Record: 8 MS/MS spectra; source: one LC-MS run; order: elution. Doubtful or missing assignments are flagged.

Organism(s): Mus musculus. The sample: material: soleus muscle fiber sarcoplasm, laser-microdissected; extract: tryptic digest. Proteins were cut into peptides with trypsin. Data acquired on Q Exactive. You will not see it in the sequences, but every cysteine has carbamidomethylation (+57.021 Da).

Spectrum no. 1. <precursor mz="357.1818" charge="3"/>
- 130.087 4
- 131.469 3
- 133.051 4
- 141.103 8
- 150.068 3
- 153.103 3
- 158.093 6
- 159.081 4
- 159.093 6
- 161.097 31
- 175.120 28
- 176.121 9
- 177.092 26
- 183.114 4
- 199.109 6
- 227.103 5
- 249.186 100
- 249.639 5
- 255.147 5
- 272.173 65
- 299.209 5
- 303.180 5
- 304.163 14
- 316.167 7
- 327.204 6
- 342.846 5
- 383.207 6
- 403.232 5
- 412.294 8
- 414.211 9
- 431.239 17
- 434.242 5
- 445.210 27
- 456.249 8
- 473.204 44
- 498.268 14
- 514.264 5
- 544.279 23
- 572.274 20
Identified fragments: no assignments
Match: unidentified

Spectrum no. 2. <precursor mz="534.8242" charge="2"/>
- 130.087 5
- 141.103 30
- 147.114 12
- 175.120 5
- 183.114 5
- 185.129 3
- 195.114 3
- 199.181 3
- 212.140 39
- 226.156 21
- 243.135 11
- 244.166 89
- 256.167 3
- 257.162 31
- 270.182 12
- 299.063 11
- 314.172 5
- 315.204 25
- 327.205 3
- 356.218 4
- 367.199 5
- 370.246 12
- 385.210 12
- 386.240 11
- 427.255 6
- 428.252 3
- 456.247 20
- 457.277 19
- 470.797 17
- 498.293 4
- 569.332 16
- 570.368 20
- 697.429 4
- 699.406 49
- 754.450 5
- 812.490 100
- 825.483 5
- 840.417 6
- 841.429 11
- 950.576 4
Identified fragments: no assignments
Match: no peptide assigned

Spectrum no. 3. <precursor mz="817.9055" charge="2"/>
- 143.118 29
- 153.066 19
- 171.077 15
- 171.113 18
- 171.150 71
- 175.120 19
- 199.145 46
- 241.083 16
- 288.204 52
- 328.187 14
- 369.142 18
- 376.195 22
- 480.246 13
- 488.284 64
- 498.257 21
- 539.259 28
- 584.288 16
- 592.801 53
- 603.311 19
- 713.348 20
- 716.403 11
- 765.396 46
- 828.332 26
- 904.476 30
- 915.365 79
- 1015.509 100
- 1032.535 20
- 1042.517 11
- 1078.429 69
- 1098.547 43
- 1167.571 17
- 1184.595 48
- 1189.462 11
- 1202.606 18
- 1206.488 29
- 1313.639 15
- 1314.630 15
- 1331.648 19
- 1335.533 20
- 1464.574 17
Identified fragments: no assignments
Match: unidentified

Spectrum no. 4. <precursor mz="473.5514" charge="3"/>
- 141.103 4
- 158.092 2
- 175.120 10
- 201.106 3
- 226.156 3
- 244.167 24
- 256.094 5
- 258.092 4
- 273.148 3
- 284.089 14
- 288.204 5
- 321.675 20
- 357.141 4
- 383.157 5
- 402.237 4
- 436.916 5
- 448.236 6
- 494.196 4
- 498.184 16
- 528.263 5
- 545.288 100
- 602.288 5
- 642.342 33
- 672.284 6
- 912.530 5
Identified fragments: no assignments
Match: no reliable match

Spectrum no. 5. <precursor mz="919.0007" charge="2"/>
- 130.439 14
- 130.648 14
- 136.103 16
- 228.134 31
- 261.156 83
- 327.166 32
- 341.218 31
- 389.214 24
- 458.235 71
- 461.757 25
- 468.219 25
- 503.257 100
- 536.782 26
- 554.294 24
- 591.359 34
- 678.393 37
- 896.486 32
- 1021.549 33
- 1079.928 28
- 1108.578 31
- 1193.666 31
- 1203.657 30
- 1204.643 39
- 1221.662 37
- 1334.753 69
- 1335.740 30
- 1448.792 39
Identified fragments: no assignments
Match: no peptide assigned

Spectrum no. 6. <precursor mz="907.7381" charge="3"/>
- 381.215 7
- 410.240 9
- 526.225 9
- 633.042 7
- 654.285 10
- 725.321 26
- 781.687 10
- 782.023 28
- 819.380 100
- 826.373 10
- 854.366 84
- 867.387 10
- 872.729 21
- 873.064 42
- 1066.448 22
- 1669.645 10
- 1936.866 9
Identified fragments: no assignments
Match: no peptide assigned

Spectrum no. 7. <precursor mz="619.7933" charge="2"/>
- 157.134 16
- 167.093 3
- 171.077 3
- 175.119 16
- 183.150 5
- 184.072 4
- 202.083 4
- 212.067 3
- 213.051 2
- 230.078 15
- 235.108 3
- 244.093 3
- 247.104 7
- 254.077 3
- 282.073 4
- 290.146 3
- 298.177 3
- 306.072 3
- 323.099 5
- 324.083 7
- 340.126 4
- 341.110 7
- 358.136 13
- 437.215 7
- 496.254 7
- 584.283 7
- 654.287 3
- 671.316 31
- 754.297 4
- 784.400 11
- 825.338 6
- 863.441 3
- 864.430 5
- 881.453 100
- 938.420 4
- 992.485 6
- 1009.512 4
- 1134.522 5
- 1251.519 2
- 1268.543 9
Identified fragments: 175.119 = y1 +R, 290.146 = y2 +D, 437.215 = y3 +F, 584.283 = y4 +F, 671.316 = y5 +S, 784.400 = y6 +I, 881.453 = y7 +P, 1009.512 = y8 +Q, 230.078 = b2 +ND, 358.136 = b3 +Q, 654.287 = y5-17, 863.441 = y7-18, 864.430 = y7-17, 992.485 = y8-17, 496.254 = y8-18(2+), 212.067 = b2-18, 213.051 = b2-17, 340.126 = b3-18, 341.110 = b3-17, 202.083 = a2, 235.108 = internal-SF, 244.093 = internal-DQ, 298.177 = internal-PIS
Match: NDQPISFFDR (prob. 0.99)
Monoisotopic mass: 1237.5728 Da

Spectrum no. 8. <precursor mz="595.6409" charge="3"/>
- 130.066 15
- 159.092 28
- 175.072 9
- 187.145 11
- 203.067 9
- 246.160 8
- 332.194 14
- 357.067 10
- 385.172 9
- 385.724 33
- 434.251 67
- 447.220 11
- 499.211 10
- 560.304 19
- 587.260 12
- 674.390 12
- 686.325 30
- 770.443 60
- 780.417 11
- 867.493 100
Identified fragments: 332.194 = y4, 447.220 = y5 +D, 560.304 = y6 +I, 770.443 = y8 +PL, 385.724 = y8(2+), 867.493 = y9 +P, 434.251 = y9(2+), 203.067 = b2 +DS, 385.172 = b4-18, 175.072 = a2, 159.092 = imm W
Match: DSVTLSWEPPLIDGGAK (prob. 0.90)
Monoisotopic mass: 1783.8992 Da